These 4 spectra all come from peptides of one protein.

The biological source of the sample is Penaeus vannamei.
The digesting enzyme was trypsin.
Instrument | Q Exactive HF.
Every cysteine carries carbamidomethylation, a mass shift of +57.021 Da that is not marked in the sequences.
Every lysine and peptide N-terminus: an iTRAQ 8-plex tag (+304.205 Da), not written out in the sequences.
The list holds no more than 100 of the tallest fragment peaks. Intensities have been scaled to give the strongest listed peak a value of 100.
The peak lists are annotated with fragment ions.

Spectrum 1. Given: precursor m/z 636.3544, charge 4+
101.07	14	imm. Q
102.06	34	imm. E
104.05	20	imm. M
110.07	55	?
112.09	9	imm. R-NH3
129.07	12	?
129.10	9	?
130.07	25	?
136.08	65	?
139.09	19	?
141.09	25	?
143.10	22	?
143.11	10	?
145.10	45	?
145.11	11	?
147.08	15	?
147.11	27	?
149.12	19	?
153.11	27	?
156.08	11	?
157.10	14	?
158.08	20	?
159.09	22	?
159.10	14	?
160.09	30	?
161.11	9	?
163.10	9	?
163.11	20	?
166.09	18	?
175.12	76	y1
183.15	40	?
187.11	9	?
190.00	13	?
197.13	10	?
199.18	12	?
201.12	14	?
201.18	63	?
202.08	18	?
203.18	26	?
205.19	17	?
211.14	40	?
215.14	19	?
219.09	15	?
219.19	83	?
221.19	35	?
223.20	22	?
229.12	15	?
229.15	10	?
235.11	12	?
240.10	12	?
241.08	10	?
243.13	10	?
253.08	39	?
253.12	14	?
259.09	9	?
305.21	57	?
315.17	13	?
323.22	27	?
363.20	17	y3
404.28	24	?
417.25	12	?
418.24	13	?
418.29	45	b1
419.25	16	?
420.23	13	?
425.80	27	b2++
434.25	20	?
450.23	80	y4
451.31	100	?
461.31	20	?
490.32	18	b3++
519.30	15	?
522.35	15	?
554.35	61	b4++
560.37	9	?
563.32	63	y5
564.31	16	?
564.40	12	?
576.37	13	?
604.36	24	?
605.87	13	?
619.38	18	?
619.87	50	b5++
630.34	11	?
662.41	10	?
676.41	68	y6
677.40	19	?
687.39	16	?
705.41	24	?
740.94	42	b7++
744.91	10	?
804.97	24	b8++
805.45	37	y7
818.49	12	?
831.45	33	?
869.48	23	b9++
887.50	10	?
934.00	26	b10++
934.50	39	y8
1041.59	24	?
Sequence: LKEQMLEQEELISSTR (confidence 99%)

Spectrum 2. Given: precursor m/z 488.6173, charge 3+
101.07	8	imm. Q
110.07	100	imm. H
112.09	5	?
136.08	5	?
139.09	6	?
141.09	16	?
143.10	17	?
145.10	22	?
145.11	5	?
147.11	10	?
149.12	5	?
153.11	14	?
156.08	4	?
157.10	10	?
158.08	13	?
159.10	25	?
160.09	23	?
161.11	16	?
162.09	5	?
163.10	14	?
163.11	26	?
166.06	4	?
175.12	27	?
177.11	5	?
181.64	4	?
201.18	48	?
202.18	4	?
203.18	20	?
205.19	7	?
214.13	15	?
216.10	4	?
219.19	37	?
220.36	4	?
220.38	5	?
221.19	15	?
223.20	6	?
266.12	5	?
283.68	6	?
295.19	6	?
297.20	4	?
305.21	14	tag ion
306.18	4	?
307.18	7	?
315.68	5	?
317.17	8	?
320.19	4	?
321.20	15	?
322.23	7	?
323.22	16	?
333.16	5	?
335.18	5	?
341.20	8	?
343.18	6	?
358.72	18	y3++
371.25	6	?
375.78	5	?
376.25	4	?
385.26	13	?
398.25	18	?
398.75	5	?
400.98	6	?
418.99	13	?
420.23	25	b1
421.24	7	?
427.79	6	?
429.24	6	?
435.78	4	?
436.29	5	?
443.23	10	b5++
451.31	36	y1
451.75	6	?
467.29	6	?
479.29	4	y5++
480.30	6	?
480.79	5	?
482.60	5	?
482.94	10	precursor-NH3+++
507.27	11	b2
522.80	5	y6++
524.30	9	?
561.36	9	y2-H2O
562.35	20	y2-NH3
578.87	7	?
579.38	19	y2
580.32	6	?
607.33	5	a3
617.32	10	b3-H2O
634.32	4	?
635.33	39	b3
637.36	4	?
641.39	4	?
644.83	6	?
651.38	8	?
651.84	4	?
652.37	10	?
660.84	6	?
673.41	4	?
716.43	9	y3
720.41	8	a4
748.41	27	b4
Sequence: DSQLHQK (confidence 99%)

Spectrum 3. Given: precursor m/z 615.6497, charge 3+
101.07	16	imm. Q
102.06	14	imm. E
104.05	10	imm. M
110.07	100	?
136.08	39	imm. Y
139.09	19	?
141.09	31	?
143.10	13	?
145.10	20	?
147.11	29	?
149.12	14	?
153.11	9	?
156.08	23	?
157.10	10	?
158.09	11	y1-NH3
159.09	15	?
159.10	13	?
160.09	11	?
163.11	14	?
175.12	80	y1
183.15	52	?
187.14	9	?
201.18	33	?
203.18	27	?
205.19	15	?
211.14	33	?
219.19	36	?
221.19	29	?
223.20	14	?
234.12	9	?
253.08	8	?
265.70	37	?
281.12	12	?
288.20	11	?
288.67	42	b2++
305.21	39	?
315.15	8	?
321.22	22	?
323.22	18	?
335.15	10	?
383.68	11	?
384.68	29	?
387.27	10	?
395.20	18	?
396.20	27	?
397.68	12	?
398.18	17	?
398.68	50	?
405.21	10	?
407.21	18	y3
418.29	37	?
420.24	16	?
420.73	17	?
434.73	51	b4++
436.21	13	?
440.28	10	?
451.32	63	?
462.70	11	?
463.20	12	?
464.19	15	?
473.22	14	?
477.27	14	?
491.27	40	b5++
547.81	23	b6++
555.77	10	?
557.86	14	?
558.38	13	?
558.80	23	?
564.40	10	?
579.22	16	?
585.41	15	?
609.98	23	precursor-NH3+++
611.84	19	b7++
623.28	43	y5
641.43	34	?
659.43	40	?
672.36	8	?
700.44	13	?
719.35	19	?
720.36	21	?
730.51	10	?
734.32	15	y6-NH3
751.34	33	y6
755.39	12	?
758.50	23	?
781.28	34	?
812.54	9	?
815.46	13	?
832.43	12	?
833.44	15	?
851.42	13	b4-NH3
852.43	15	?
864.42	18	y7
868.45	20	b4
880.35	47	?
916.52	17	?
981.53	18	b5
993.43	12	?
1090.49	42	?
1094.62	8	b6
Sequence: RDYELLQSEMTR (confidence 99%)

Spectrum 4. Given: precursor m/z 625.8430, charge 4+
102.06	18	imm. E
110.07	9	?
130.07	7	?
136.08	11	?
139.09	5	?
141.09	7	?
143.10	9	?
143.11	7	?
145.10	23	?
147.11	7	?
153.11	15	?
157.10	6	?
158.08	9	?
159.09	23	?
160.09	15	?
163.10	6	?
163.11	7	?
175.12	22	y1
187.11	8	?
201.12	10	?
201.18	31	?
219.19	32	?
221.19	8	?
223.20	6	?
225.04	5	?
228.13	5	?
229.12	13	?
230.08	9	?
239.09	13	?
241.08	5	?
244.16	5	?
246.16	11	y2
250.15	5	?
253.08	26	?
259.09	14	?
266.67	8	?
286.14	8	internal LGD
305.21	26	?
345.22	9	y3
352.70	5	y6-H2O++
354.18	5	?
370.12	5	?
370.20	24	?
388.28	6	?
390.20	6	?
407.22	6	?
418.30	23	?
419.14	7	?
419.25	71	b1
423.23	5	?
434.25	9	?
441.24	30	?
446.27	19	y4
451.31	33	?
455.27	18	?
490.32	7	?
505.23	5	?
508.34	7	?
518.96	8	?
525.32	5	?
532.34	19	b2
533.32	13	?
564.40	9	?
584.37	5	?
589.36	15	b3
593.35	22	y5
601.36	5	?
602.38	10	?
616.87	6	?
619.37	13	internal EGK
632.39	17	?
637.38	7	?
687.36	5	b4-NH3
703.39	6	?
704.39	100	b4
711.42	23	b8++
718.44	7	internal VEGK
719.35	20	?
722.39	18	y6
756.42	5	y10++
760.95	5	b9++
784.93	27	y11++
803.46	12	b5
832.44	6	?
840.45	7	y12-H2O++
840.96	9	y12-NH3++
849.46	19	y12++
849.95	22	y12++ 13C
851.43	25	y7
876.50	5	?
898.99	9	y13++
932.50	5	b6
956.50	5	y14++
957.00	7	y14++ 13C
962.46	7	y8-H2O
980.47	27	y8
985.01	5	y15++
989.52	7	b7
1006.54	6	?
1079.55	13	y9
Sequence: NLGDVEGKVEEEFTVAR (confidence 99%)

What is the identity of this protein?
Kinesin-like protein (C7M84_001927, A0A423TSE4).

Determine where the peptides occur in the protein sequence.
LKEQMLEQEELISSTR (448-463), RDYELLQSEMTR (464-475), DSQLHQK (541-547), NLGDVEGKVEEEFTVAR (577-593).

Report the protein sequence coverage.
Out of 958 residues, 52; that is 5%.